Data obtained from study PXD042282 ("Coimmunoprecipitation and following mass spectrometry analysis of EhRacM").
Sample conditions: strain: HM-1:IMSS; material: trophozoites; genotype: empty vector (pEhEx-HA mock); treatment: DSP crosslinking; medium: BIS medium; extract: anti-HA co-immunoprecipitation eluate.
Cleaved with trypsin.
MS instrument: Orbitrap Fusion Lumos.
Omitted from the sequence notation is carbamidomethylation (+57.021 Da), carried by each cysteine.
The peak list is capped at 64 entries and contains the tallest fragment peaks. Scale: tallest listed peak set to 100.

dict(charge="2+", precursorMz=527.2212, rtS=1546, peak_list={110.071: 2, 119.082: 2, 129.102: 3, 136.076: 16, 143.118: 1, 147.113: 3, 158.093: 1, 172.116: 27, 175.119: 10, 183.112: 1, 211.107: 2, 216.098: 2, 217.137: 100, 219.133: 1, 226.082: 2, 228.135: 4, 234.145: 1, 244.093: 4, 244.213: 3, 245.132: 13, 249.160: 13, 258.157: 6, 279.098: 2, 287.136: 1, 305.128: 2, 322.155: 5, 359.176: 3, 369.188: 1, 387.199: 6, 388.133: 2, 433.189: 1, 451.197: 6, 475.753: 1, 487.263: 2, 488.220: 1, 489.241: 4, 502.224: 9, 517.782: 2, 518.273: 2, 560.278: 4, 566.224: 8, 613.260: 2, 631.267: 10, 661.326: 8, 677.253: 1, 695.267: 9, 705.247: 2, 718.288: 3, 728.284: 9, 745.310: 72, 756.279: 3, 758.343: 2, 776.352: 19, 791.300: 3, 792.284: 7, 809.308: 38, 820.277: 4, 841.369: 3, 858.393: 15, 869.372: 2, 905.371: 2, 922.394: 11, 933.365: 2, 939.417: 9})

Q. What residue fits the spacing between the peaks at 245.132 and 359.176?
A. Delta = 114.044; match: asparagine (N) (residue mass 114.043).

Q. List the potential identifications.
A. MLNEDEM[+15.9949]R, probability 0.99

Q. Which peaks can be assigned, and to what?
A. 158.093 y1-NH3, 175.119 y1, 216.098 int. NE-CO, 217.137 a2, 226.082 int. NE-H2O, 228.135 int. LN, 244.093 int. NE, 245.132 b2, 258.157 y2-CH4SO, 305.128 y2-NH3, 322.155 y2, 359.176 b3, 387.199 y3-CH4SO, 433.189 y3-H2O, 451.197 y3, 488.220 b4, 502.224 y4-CH4SO, 566.224 y4, 631.267 y5-CH4SO, 677.253 y5-H2O, 695.267 y5, 745.310 y6-CH4SO, 791.300 y6-H2O, 792.284 y6-NH3, 809.308 y6, 858.393 y7-CH4SO, 905.371 y7-NH3, 922.394 y7
Looks chimeric with: IYDTAGQER (2+), giving 489.241 y4, 560.278 y5, 661.326 y6, 776.352 y7, 939.417 y8